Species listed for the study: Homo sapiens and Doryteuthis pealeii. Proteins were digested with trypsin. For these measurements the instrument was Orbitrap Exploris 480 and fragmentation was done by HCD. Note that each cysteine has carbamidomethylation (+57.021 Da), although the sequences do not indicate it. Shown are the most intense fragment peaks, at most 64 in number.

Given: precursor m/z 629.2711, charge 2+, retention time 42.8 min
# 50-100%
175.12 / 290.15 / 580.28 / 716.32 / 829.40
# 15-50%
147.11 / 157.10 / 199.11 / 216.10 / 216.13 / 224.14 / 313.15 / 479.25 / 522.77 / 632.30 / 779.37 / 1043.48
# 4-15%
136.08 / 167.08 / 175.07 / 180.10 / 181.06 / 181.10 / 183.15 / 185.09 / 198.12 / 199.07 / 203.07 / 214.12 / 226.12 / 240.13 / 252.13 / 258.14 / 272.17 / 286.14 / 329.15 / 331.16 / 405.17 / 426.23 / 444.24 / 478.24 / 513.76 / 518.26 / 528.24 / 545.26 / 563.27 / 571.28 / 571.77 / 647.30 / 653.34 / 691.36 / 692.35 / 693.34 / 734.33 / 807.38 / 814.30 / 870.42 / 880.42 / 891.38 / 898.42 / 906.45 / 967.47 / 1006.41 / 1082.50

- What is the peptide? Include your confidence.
  DSKIS(ph)ELDDR [firm, 99%]

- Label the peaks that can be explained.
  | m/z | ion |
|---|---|
| 175.12 | y1+ |
| 290.15 | y2+ |
| 405.17 | y3+ |
| 518.26 | y4+ |
| 647.30 | y5+ |
| 814.30 | y6+ |
| 528.24 | y8++ |
| 203.07 | b2+ |
| 331.16 | b3+ |
| 444.24 | b4+ |
| 716.32 | y6-H3PO4+ |
| 829.40 | y7-H3PO4+ |
| 479.25 | y8-H3PO4++ |
| 522.77 | y9-H3PO4++ |
| 313.15 | b3-H2O+ |
| 426.23 | b4-H2O+ |
| 870.42 | b8-H3PO4+ |
| 175.07 | a2+ |
| 580.28 | p-H3PO4++ |
| 198.12 | internal-SK-H2O |
| 216.13 | internal-SK |

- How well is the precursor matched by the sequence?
  Compared with the calculated m/z (629.2716), the error amounts to -0.7 ppm.

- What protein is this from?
  Synaptobrevin (P47194, Doryteuthis pealeii), residues 66 to 75.

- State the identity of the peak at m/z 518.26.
  The ion observed at m/z 518.26 is y4+. It represents the last 4 residues (LDDR), charge 1+.

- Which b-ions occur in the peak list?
  b2, b3 and b4.